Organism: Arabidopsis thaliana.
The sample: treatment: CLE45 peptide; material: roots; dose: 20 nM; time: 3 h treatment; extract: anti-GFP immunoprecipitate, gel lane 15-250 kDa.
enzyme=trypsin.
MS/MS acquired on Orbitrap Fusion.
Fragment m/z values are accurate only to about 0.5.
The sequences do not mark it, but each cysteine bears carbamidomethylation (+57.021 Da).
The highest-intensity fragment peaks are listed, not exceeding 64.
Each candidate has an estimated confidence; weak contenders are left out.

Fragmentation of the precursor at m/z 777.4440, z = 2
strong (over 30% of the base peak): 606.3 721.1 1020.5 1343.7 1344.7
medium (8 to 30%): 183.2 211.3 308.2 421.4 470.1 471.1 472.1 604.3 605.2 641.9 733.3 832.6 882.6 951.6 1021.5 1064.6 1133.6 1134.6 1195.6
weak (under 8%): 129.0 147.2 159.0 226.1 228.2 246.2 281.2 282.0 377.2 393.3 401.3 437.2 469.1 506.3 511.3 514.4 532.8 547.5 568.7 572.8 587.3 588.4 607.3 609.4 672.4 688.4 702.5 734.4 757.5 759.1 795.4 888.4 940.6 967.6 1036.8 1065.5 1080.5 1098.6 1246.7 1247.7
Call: IPPIIGMVGEGLMVK (confidence 99%)
Formula: C71H124N16O18S2; Precursor error: +0.9 ppm; Neutral mass: 1552.873 Da; Stretches of unproven order: G6-M7, G9-G11
Identified fragments:
- y1, 147.2
- y2, 246.2
- y3, 377.2
- y7, 733.3
- y8, 832.6
- y10, 1020.5
- y11, 1133.6
- y12, 1246.7
- y13, 1343.7
- y13 2+, 672.4
- y14 2+, 721.1
- b2, 211.3
- b3, 308.2
- b4, 421.4
- b11, 1064.6
- y1-H2O, 129.0
- y2-H2O, 228.2
- a2, 183.2
- a4, 393.3
- a5, 506.3
- y7 13C, 734.4
- y10 13C, 1021.5
- b11 13C, 1065.5
- y11 13C, 1134.6
- y13 13C, 1344.7